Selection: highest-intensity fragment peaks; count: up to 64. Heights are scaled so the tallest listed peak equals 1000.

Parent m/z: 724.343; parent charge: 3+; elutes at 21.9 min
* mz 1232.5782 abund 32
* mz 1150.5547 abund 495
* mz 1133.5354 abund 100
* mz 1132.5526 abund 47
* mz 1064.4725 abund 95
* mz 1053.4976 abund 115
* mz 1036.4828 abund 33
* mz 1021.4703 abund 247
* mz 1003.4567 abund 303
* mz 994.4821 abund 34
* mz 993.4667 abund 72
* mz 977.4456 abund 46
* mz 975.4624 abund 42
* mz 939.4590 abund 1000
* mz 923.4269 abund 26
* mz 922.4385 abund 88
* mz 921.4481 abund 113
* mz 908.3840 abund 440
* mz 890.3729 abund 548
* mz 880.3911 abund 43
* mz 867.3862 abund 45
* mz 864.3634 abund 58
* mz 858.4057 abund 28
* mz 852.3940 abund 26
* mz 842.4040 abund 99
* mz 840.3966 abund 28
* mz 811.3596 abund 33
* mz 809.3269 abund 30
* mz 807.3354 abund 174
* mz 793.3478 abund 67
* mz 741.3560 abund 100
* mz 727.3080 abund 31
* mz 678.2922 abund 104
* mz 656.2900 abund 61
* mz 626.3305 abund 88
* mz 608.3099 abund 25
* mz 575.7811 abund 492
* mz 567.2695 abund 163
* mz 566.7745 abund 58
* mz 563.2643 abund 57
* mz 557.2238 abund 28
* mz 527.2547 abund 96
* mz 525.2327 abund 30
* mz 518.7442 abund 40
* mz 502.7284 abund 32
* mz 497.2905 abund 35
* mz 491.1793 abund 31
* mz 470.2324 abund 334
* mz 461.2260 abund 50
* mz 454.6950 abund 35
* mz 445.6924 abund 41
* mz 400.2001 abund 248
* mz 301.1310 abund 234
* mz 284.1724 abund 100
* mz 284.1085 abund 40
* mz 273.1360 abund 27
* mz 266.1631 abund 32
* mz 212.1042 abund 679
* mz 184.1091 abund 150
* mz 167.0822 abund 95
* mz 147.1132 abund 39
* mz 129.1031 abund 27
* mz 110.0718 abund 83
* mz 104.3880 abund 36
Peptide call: YHVYDETIPNPTDENVHK (secure)
Mods: none
Elemental formula: C96H139N25O33
Calculated mass: 2169.9967 Da
Intensity explained: 89%
Cleavages seen: 15 of 17
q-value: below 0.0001
Protein: L-threonine dehydrogenase (C3Y92_00550, A0A4P6HFU0)
Residues: 66-83
Assigned peaks: immonium H = 110.0718, y1-H2O = 129.1031, y1 = 147.1132, PN-CO internal = 184.1091, PN internal = 212.1042, y2-H2O = 266.1631, a2 = 273.1360, y2 = 284.1724, b2 = 301.1310, b3 = 400.2001, b7-H2O++ = 445.6924, b7++ = 454.6950, y8-H2O++ = 461.2260, y8++ = 470.2324, y4 = 497.2905, y9-NH3++ = 518.7442, PNPTD internal = 525.2327, y9++ = 527.2547, PTDEN internal = 557.2238, b4 = 563.2643, y10-H2O++ = 566.7745, y10-NH3++ = 567.2695, y10++ = 575.7811, y5 = 626.3305, PTDENV internal = 656.2900, b5 = 678.2922, y6 = 741.3560, b6 = 807.3354, y7 = 842.4040, a7 = 880.3911, b7-H2O = 890.3729, b7 = 908.3840, y8-H2O = 921.4481, y8-NH3 = 922.4385, y8 = 939.4590, a8 = 993.4667, b8-H2O = 1003.4567, b8 = 1021.4703, y9-NH3 = 1036.4828, y9 = 1053.4976, y10-H2O = 1132.5526, y10-NH3 = 1133.5354, y10 = 1150.5547

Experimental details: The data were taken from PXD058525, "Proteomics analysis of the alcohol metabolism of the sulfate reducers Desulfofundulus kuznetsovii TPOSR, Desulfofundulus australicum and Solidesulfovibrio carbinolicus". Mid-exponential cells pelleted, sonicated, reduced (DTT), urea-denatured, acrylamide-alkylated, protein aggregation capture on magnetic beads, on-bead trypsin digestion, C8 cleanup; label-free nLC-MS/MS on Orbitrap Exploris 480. Proteins were proteolysed with trypsin. Mass spectrometer Orbitrap Exploris 480, fragmentation HCD.